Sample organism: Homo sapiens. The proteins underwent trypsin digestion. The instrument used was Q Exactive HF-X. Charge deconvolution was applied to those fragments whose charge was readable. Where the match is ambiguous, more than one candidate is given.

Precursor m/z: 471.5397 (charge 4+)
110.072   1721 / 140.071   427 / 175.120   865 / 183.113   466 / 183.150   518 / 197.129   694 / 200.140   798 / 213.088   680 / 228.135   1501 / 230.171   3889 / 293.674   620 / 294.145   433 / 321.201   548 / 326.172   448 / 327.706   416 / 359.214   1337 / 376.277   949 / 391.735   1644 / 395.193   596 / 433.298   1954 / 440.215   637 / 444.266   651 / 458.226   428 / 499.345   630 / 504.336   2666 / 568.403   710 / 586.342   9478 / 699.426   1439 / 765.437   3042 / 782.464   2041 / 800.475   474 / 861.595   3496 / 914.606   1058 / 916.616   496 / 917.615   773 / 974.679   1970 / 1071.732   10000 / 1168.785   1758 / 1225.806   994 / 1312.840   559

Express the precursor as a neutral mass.
Result 1882.130 Da; calc: (m/z − 1.00728) × 4.

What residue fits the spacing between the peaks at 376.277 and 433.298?
The separation is 57.021, consistent with glycine (G) at residue mass 57.021.

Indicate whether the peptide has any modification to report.
Yes. Modification entry: a TMT 6/10/11-plex tag on K11 and a TMT 6/10/11-plex tag on K14.

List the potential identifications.
ETLNISGPPLK[TMT6plex]AGK[TMT6plex] 99%

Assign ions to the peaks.
1071.732 -> y6, 230.171 -> tag ion, 861.595 -> y4, 504.336 -> y3, 974.679 -> y5, 433.298 -> y2, 1168.785 -> y7, 228.135 -> int LN, 1225.806 -> y8, 376.277 -> y1, 200.140 -> int LN-CO, 568.403 -> int PLK[TMT6plex], 213.088 -> b2-H2O, 440.215 -> b4-H2O, 1312.840 -> y9, 326.172 -> b3-H2O, 458.226 -> b4